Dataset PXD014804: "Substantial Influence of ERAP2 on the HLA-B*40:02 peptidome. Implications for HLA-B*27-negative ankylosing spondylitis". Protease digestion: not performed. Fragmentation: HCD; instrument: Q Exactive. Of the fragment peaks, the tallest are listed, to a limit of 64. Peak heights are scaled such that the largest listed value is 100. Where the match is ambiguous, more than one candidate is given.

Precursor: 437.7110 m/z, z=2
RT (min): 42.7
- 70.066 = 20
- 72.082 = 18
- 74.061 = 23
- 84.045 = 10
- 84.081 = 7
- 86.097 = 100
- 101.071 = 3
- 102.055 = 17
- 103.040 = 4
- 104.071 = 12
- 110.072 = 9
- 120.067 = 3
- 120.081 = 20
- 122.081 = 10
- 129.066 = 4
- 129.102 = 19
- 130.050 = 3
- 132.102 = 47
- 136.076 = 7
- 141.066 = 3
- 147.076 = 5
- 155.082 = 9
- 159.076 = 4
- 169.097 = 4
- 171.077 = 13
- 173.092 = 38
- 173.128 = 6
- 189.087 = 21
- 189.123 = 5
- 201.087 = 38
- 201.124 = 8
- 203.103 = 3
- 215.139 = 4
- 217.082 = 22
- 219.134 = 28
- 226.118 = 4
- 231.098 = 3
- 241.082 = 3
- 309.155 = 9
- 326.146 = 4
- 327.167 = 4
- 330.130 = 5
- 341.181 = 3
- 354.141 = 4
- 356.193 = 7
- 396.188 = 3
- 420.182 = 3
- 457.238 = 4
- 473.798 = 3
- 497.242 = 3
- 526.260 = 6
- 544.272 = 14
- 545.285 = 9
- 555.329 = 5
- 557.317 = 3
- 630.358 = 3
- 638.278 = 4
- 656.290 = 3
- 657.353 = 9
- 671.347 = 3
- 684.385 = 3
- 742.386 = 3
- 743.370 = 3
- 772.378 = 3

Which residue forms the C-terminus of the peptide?
L/I, that is, leucine or isoleucine.

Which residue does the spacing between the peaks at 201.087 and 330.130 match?
Taking the difference yields 129.043, in agreement with glutamate (E), residue mass 129.043.

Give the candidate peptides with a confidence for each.
1. AEEPAGTSL	near certain, 99%

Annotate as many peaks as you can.
m/z 132.102: y_1
m/z 219.134: y_2
m/z 201.087: b_2
m/z 330.130: b_3
m/z 656.290: b_7
m/z 201.124: y_2-H2O
m/z 638.278: b_7-H2O
m/z 173.092: a_2
m/z 101.071: internal-AG-CO
m/z 129.066: internal-AG
m/z 141.066: internal-GT-H2O
m/z 159.076: internal-GT
m/z 169.097: internal-PA
m/z 171.077: internal-TS-H2O
m/z 189.087: internal-TS
m/z 226.118: internal-PAG
m/z 327.167: internal-PAGT
m/z 70.066: Imm-P
m/z 74.061: Imm-T
m/z 84.045: Imm-E-H2O
m/z 86.097: Imm-L/I
m/z 102.055: Imm-E

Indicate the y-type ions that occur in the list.
y1 and y2.

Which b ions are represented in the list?
b2, b3 and b7.

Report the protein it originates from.
Peroxisome assembly protein 26 (PEX26, Q7Z412), residues 71 to 79.

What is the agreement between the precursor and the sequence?
Calculated m/z 437.7113 implies an error of -0.6 ppm.